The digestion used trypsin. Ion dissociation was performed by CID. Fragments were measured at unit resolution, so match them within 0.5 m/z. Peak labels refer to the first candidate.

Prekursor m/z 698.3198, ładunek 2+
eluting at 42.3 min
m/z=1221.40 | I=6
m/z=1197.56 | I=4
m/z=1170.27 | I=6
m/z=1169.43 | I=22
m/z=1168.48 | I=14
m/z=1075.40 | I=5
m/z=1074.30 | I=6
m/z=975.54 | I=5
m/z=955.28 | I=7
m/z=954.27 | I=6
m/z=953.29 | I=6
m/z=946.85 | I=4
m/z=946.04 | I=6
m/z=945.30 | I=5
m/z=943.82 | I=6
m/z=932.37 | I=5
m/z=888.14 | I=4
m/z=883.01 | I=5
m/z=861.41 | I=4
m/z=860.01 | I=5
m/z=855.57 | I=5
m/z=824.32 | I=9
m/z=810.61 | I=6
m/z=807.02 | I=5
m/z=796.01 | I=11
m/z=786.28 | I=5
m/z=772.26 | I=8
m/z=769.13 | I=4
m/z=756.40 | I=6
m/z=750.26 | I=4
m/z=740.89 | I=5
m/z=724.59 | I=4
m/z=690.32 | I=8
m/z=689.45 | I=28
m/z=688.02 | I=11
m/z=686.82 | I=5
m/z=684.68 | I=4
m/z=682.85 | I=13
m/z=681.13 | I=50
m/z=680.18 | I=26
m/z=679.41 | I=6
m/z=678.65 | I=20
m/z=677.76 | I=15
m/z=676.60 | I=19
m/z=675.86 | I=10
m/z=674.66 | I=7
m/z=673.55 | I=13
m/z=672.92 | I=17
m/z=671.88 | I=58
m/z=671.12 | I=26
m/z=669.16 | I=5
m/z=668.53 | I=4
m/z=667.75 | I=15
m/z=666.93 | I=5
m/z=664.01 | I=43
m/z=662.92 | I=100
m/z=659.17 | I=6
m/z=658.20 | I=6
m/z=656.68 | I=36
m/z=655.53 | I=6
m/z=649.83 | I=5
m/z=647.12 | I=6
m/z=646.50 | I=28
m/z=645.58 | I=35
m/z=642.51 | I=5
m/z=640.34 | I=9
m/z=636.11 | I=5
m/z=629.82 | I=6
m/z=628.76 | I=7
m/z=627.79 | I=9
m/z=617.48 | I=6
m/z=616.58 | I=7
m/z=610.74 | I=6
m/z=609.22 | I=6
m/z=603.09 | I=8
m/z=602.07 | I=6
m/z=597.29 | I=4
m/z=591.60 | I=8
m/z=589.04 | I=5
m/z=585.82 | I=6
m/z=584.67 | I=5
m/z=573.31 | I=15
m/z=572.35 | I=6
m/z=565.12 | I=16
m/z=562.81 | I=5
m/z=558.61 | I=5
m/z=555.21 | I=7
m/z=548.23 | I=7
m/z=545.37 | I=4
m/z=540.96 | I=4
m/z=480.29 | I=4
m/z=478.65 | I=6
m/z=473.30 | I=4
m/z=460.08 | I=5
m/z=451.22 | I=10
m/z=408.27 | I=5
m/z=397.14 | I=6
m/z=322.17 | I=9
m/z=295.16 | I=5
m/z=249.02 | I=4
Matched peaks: y2 = 322.17, y3 = 451.22, y4-17 = 548.23, b5-17 = 555.21, y4 = 565.12, b5 = 572.35, precursor-18(2+) = 689.45, y6 = 824.32, b8 = 945.30, b9 = 1074.30, y9 = 1168.48, b10 = 1221.40
Peptide matches: {"(cam)-GISQEQMNEFR": "35%"}